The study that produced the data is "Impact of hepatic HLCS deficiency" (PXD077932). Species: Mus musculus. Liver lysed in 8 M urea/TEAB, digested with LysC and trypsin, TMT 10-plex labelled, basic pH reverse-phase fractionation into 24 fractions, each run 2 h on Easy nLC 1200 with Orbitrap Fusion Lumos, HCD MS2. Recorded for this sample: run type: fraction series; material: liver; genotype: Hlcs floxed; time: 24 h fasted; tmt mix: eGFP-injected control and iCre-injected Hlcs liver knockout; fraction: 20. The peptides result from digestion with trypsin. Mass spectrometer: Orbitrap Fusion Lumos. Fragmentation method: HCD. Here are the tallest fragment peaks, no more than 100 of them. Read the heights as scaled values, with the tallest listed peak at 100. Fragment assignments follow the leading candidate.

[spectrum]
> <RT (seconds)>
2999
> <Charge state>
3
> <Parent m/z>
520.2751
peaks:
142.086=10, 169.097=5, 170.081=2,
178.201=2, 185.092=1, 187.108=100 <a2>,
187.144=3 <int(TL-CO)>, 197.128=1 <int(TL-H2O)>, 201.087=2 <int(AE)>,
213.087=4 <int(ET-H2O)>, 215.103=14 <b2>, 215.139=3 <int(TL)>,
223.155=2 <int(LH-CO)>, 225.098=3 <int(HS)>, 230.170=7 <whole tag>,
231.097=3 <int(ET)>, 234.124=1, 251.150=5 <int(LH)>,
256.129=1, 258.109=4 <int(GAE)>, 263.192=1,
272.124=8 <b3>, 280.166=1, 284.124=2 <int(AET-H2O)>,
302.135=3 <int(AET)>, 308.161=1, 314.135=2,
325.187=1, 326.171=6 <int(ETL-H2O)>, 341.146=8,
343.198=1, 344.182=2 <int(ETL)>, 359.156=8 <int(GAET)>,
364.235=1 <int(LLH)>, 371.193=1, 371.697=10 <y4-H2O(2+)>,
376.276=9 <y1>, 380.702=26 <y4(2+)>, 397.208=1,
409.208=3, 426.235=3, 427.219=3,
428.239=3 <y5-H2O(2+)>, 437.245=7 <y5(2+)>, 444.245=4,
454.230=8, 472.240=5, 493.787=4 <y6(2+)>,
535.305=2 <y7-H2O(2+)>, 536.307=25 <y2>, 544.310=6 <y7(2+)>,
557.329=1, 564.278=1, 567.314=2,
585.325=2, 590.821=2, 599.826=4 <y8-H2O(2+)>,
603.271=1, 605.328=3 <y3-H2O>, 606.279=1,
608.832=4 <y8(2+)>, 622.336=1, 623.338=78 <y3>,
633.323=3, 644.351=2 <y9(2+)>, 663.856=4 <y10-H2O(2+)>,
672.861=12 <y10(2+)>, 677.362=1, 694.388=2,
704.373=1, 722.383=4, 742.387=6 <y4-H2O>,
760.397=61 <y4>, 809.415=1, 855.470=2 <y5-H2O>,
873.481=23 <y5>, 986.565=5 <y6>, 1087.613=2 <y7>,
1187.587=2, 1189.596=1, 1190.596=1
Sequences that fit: {"DVGAETLLHSC[Carbamidomethyl]K[TMT6plex]": 0.99}
Precursor error: +0.7 ppm | Bonds covered: 10 of 11 | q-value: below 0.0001 | From protein: Cytosolic non-specific dipeptidase (Cndp2, Q9D1A2) | Residues: 290-301 | Species: Mus musculus | Stretches of unproven order: D1-V2